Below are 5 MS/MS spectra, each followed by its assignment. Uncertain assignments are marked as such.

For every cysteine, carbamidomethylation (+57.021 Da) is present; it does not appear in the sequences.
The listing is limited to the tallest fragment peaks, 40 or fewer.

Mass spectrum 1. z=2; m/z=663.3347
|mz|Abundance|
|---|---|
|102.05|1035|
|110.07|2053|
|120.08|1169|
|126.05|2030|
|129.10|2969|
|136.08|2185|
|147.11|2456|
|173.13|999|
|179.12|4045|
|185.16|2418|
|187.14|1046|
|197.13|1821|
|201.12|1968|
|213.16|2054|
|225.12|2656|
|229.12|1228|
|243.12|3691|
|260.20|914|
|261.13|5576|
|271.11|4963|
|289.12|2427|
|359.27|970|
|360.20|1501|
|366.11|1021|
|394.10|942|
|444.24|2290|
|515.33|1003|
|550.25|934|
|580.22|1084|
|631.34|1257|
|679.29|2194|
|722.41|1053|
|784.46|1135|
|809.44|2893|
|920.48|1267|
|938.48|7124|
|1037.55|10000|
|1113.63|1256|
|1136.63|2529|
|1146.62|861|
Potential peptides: {"[Acetyl]-M[Oxidation]VVESAYEVIK": 0.99}
Modified residues: acetylation on the N-terminus and oxidation on M1
Error: -2.7 ppm
Bonds covered: 8 of 10
Protein: L-lactate dehydrogenase B chain (LDHB, P07195)
Residues: 234-244
Observed mass: 1324.655 Da
Residues the ladder does not order: A6-E8
Annotated peaks:
147.11	y1 +K
260.20	y2 +I
359.27	y3 +V
722.41	y6 +AYE
809.44	y7 +S
938.48	y8 +E
1037.55	y9 +V
1136.63	y10 +V
289.12	b2 +[Acetyl]-M[Oxidation]V
129.10	y1-H2O
920.48	y8-H2O
225.12	b2-CH4SO
271.11	b2-H2O
261.13	a2
360.20	a3
631.34	precursor-CH4SO²⁺
185.16	int VI-CO
201.12	int VE-CO
213.16	int VI
229.12	int VE
102.05	imm. E
136.08	imm. Y

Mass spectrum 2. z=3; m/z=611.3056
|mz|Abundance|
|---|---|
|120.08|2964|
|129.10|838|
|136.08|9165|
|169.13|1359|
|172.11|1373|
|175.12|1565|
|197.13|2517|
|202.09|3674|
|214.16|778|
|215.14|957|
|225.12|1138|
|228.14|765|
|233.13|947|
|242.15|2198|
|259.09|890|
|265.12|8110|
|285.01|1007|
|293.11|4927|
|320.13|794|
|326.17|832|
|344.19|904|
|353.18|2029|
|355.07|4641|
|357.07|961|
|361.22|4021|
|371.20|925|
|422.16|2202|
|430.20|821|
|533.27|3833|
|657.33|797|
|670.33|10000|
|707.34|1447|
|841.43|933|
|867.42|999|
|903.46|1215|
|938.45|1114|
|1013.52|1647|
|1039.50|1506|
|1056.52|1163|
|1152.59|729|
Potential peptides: {"YEELQITAGR[Deamidated]HGDSVR": 0.80, "YEELQ[Deamidated]ITAGRHGDSVR": 0.10}
Same sequence; the site is what is uncertain.
Protein: Keratin, type II cytoskeletal 1 (KRT1, P04264)
Residues: 377-392
Observed mass: 1830.895 Da
Annotated peaks (top candidate):
175.12	y1 +R
361.22	y3 +SV
533.27	y5 +GD
670.33	y6 +H
1056.52	y10
293.11	b2 +YE
422.16	b3 +E
344.19	y3-NH3
172.11	y3-H2O²⁺
867.42	y8-NH3
938.45	y9-NH3
1039.50	y10-NH3
1152.59	y11-NH3
265.12	a2
197.13	int IT-H2O
214.16	int LQ-CO
215.14	int IT
242.15	int LQ
259.09	int EE
136.08	imm. Y

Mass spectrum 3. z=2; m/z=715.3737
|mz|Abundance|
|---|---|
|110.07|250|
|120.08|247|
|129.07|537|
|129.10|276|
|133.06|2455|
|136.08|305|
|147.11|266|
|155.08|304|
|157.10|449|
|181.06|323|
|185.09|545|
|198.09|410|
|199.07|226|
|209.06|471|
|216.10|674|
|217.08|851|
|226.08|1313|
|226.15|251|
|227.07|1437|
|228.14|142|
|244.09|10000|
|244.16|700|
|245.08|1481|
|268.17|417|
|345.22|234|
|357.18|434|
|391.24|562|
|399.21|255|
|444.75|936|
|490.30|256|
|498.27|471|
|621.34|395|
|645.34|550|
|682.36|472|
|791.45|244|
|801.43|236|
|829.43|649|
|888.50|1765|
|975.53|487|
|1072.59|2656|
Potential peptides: {"DQIPSPGLMVFPK isolated at M+1": 0.75, "DQ[Deamidated]IPSPGLMVFPK": 0.15}
Deamidation and a 13C precursor both add about 1 Da.
Protein: Sodium/potassium-transporting ATPase subunit beta-3 (ATP1B3, P54709)
Residues: 74-86
Observed mass: 1428.733 Da (M+1 peak)
Annotated peaks (top candidate):
147.11	y1 +K
244.16	y2 +P
391.24	y3 +F
490.30	y4 +V
621.34	y5 +M
791.45	y7 +GL
888.50	y8 +P
444.75	y8²⁺
975.53	y9 +S
1072.59	y10 +P
244.09	b2 +DQ
357.18	b3 +I
129.10	y1-H2O
226.15	y2-H2O
226.08	b2-H2O
227.07	b2-NH3
216.10	a2
155.08	int PG
157.10	int PS-CO
185.09	int PS
268.17	int PGL
399.21	int PGLM
645.34	int PGLMVF
120.08	imm. F

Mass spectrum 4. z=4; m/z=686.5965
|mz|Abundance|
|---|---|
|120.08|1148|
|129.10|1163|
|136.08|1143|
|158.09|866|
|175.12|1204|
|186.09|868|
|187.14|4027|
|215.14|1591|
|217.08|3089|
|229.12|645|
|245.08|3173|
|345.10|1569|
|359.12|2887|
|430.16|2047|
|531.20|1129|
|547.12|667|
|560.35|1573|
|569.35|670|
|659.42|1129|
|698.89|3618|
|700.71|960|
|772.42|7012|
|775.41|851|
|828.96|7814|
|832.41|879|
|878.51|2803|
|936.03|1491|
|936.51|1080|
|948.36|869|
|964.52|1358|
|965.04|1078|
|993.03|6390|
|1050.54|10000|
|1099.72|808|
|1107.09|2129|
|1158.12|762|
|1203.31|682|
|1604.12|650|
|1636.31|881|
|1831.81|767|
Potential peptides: {"DENATLDGGDVLFTGREFFVGLSKR": 0.99}
Modified residues: none
Error: -1.6 ppm
Bonds covered: 15 of 24
Protein: N(G),N(G)-dimethylarginine dimethylaminohydrolase 1 (DDAH1, O94760)
Residues: 121-145
Observed mass: 2742.357 Da
Residues the ladder does not order: D1-E2, T14-F19, G21-K24
Annotated peaks:
175.12	y1 +R
560.35	y5
659.42	y6 +V
698.89	y12²⁺
772.42	y13²⁺ +F
828.96	y14²⁺ +L
878.51	y15²⁺ +V
936.03	y16²⁺ +D
964.52	y17²⁺ +G
993.03	y18²⁺ +G
1050.54	y19²⁺ +D
700.71	y19³⁺
1107.09	y20²⁺ +L
245.08	b2 +DE
359.12	b3 +N
430.16	b4 +A
531.20	b5 +T
158.09	y1-NH3
217.08	a2
186.09	int NA
187.14	int TL-CO
215.14	int TL
229.12	int LD
345.10	int DGGD
120.08	imm. F

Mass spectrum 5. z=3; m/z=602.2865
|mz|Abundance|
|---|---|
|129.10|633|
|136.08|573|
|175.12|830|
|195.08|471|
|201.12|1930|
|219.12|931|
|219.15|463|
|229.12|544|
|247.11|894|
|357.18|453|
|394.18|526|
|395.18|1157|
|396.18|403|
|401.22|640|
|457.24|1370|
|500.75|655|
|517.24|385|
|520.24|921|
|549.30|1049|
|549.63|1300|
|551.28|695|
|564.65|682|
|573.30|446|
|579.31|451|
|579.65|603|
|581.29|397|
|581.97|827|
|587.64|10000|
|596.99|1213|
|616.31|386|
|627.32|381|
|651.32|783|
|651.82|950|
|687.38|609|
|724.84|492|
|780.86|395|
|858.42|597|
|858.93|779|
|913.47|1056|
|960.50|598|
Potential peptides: {"DIQM[Oxidation]AETSPEGTKPER": 0.99}
Modified residues: oxidation on M4
Error: +3.8 ppm
Bonds covered: 9 of 15
Protein: ATPase MORC2 (MORC2, Q9Y6X9)
Residues: 222-237
Observed mass: 1803.838 Da
Residues the ladder does not order: D1-I2, A5-E6, P9-E10, G11-K13, P14-E15
Annotated peaks:
175.12	y1 +R
401.22	y3 +PE
687.38	y6 +GTK
913.47	y8 +PE
457.24	y8²⁺
500.75	y9²⁺ +S
551.28	y10²⁺ +T
651.32	y12²⁺ +AE
724.84	y13²⁺ +M[Oxidation]
229.12	b2 +DI
357.18	b3 +Q
201.12	a2
651.82	y12²⁺ 13C

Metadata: The biological source of the sample is Homo sapiens. The protein sample was treated with trypsin for digestion. The fragmentation method was HCD.